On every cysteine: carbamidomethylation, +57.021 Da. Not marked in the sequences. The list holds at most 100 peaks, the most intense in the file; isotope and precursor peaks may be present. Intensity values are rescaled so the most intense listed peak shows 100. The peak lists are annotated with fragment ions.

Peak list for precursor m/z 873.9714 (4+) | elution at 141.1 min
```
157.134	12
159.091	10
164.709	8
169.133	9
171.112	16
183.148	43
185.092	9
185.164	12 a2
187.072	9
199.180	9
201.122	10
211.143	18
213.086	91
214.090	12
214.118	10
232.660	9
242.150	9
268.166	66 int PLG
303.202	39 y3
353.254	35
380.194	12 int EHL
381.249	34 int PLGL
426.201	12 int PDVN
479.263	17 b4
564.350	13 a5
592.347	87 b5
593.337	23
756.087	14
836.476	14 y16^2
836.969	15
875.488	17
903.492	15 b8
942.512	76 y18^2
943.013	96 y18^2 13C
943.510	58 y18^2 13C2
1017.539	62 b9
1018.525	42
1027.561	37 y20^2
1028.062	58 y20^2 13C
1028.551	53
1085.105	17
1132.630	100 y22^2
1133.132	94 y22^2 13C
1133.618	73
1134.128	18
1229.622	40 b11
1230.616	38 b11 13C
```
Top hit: LVEHLPDVNPDPLGLPDAVMMRPSVVAVLDGVK
Estimated confidence: strong
PTMs: none | Elemental formula: C156H258N40O46S2 | Calculated monoisotopic mass: 3491.8520 Da | Error: +1.3 ppm | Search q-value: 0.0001 | Protein: Anthranilate synthase component 1 (trpE, Q5LRI2) | Position in protein: 137-169 | Taxon: Ruegeria pomeroyi | Measured neutral mass: 3491.856 Da

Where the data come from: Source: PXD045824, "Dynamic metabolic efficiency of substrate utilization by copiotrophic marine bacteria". Species listed for the study: Alteromonas macleodii and Ruegeria pomeroyi DSS-3. Experimental condition: strain: DSS-3; material: cells; medium: acetate. The peptides come from proteins digested with trypsin. The instrument in this experiment was Orbitrap Fusion.